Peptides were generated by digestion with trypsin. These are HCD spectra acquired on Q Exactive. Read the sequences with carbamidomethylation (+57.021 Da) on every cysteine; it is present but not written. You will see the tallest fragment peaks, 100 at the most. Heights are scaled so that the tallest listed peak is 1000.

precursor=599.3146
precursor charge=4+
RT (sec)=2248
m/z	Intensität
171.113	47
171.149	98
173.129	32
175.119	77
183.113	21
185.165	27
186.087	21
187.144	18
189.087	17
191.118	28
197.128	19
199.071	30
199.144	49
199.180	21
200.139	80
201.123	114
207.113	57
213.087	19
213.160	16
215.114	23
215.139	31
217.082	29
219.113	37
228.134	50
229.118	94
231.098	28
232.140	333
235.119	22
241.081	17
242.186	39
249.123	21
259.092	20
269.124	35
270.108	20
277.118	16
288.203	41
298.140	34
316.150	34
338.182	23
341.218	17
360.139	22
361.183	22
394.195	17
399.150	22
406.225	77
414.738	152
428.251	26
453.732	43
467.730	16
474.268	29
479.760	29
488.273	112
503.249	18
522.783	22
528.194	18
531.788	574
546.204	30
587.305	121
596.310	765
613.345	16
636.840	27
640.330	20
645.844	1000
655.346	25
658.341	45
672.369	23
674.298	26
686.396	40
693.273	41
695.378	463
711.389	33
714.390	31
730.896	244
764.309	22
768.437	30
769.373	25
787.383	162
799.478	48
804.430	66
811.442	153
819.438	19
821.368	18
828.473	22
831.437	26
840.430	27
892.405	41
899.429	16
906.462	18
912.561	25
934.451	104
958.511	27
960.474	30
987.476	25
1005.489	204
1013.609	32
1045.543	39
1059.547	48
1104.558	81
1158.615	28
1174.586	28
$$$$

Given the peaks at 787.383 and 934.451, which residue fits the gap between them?
The spacing comes out at 147.068. That corresponds to phenylalanine (F), residue mass 147.068.

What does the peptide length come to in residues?
It contains 21 residues.

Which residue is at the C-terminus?
R = arginine.

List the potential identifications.
LKADTEEFAVVESFPTRIEGR
Chance of being right: 99%

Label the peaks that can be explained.
645.844 -> y11(2+) | 596.310 -> y10(2+) | 531.788 -> y9(2+) | 695.378 -> y12(2+) | 232.140 -> y2 | 730.896 -> y13(2+) | 1005.489 -> b9 | 787.383 -> b7 | 811.442 -> y7-17 | 414.738 -> y7(2+) | 587.305 -> y10-18(2+) | 201.123 -> internal VE-28 | 488.273 -> y8(2+) | 934.451 -> b8 | 171.149 -> internal VV-28 | 229.118 -> internal VE | 1104.558 -> b10 | 200.139 -> internal KA | 406.225 -> y7-17(2+) | 175.119 -> y1 | 804.430 -> y14(2+) | 199.144 -> internal VV | 171.113 -> internal AV | 658.341 -> b6 | 1045.543 -> y9-17 | 242.186 -> b2 | 219.113 -> internal FA | 298.140 -> internal VES-18 | 316.150 -> internal VES | 714.390 -> y6-17 | 199.071 -> internal DT-18 | 217.082 -> internal DT | 474.268 -> y4 | 479.760 -> y8-17(2+) | 231.098 -> internal TE | 191.118 -> internal FA-28 | 1174.586 -> y10-17 | 958.511 -> y8-17 | 636.840 -> y11-18(2+) | 428.251 -> b4 | 769.373 -> b7-18 | 987.476 -> b9-18 | 215.114 -> y2-17 | 828.473 -> y7 | 361.183 -> y3 | 360.139 -> internal TEE | 522.783 -> y9-18(2+) | 249.123 -> internal EF-28 | 259.092 -> internal EE | 640.330 -> b6-18 | 213.087 -> internal TE-18 | 503.249 -> b9(2+) | 906.462 -> a8 | 241.081 -> internal EE-18 | 394.195 -> b7(2+) | 189.087 -> internal DT-28 | 467.730 -> b8(2+) | 613.345 -> y5-17 | 277.118 -> internal EF
Probable second peptide in the scan: NATILNQVLGR [z=2] - 186.087 -> b2 | 686.396 -> y6 | 799.478 -> y7 | 912.561 -> y8 | 1013.609 -> y9